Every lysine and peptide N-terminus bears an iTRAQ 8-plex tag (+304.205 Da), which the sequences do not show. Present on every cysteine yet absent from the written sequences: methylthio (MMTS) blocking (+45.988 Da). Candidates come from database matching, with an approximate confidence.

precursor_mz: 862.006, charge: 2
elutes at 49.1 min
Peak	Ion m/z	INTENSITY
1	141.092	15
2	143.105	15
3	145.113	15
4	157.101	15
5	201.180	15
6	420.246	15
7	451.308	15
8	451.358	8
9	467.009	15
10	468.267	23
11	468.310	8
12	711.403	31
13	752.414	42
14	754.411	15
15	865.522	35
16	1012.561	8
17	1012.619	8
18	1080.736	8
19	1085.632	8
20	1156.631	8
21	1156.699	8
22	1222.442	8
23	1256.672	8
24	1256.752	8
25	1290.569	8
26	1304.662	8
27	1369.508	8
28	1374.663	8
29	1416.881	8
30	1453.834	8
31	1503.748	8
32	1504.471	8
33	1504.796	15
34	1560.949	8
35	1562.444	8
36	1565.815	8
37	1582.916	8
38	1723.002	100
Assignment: YVANLFPYK (prob. 65%) / YVANIFPYK (prob. 30%)
Matched peaks, assuming the first:
  752.414 b4
  865.522 b5
  468.267 b1
  451.308 y1
  1012.561 b6
  1085.632 y6
  1156.631 y7

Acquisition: Organism of origin: Homo sapiens. Sample details: strain: Calu-3; material: cells. Proteins were subjected to digestion with trypsin. Analysis was carried out on TripleTOF 5600.